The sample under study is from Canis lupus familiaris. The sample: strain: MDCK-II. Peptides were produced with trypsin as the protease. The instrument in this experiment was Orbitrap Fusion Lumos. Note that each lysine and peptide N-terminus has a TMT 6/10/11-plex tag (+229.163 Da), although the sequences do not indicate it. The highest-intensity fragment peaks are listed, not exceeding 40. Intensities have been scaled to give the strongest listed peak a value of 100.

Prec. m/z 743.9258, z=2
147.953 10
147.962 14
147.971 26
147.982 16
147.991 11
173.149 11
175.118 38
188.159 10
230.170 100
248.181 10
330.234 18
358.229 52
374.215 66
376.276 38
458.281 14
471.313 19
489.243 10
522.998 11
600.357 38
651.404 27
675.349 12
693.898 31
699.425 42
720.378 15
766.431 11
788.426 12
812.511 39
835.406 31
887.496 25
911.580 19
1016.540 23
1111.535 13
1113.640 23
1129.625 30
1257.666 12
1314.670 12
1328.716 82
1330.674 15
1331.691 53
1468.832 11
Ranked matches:
1. QLEVLVSDQAR: secure, 99%
PTMs: only the fixed ones
Calculated mass: 1485.8354 Da
Error: +1.1 ppm
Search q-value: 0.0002
Order not fixed by the main ion series: Q9-A10
Fragment assignments:
230.170: cleaved tag
374.215: y3+
358.229: b1+
699.425: b4+
812.511: b5+
600.357: b3+
175.118: y1+
1129.625: y10+
887.496: y8+
1113.640: b8+
1016.540: y9+
471.313: b2+
911.580: b6+
330.234: a1+
788.426: y7+
675.349: y6+
489.243: y4+